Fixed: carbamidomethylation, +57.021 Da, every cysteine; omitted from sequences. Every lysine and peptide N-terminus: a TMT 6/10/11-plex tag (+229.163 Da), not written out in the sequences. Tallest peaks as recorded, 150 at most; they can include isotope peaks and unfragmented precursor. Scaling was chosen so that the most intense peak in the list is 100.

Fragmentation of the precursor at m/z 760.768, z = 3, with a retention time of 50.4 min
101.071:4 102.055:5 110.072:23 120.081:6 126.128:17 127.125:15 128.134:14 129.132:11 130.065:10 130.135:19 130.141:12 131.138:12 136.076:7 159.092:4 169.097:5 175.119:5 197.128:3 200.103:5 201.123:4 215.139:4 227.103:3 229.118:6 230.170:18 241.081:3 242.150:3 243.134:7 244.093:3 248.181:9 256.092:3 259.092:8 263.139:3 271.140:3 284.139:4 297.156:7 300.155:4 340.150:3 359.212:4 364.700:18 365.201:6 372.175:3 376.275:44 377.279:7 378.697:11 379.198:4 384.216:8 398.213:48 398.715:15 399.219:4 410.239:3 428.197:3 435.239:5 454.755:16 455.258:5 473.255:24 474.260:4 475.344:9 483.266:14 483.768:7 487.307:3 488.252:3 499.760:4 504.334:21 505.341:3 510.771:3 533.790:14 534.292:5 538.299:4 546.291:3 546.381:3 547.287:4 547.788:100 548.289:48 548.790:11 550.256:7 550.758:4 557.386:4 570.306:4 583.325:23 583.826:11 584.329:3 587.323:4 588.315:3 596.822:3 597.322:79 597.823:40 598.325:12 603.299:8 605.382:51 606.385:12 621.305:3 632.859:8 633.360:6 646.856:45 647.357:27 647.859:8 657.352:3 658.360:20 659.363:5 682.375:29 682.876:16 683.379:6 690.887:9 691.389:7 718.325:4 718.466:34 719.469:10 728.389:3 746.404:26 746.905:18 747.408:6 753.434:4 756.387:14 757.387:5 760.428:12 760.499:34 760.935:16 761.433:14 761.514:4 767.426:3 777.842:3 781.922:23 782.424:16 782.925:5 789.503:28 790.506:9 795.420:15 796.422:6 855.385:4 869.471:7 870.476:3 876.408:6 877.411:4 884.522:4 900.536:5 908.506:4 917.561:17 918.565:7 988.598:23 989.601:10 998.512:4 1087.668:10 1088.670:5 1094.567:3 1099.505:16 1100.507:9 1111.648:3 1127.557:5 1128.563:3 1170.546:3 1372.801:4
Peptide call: EEVAHIGEVVAQAITQK
Confidence: confident
PTMs: only the fixed ones; Formula: C95[13C]8H172N24[15N]2O31; Monoisotopic mass: 2279.2891 Da; Share of listed intensity explained: 70%; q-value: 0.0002; Measured neutral mass: 2279.282 Da; Order not shown by the fragments: none
Ion assignments:
ion	m/z
imm Q	101.071
imm E	102.055
imm H	110.072
tag reporter	126.128
tag reporter	127.125
tag reporter	128.134
tag reporter	129.132
tag reporter	130.135
tag reporter	130.141
tag reporter	131.138
int IT-H2O	197.128
int AQ	200.103
int EV-CO	201.123
int IT	215.139
int EV	229.118
whole tag	230.170
int AQA	271.140
int EVA	300.155
b1	359.212
y1	376.275
y1 isotope	377.279
b5++	398.213
b5++ isotope	398.715
b5++ 2nd isotope	399.219
b6++	454.755
b6++ isotope	455.258
b7++	483.266
b7++ isotope	483.768
y2-NH3	487.307
b2	488.252
y2	504.334
y2 isotope	505.341
b8++	547.788
b8++ isotope	548.289
b8++ 2nd isotope	548.790
b3	587.323
b9-H2O++	588.315
b9++	597.322
b9++ isotope	597.823
b9++ 2nd isotope	598.325
y3	605.382
y3 isotope	606.385
b10++	646.856
b10++ isotope	647.357
b10++ 2nd isotope	647.859
b4	658.360
b4 isotope	659.363
b11++	682.375
b11++ isotope	682.876
b11++ 2nd isotope	683.379
y4	718.466
y4 isotope	719.469
b12++	746.404
b12++ isotope	746.905
b12++ 2nd isotope	747.408
a5	767.426
b13++	781.922
b13++ isotope	782.424
b13++ 2nd isotope	782.925
y5	789.503
y5 isotope	790.506
b5	795.420
b5 isotope	796.422
y6-NH3	900.536
b6	908.506
y6	917.561
y6 isotope	918.565
y7	988.598
y7 isotope	989.601
y8	1087.668
y8 isotope	1088.670
b8	1094.567
y11	1372.801
Probably co-isolated: ENPWLEEVELQDSAAPFHDWNQR, 4+, precursor 760.62. Ions: y1 175.119, b2 473.255, b3 570.306, y4 603.299, y5 718.325, b4 756.387, y6 855.385, b5 869.471, b6 998.512, y8 1099.505, b7 1127.557, y9 1170.546

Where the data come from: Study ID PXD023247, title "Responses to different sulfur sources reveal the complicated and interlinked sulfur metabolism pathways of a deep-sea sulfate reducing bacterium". Species of origin: Oceanidesulfovibrio marinus. A sulfate-reducing bacterium isolated from deep-sea cold seep sediment was grown in sulfate-reducing medium with different added sulfur sources (sulfate, thiosulfate, sulfite, sulfide) or incubated in situ at a cold seep versus the laboratory, and its proteome was compared by TMT-labelled quantitative proteomics. The runs are high-pH reverse-phase fractions of a pooled TMT-labelled peptide mixture. Digestion protease: trypsin. Spectra were acquired by HCD fragmentation; the instrument was Q Exactive Plus.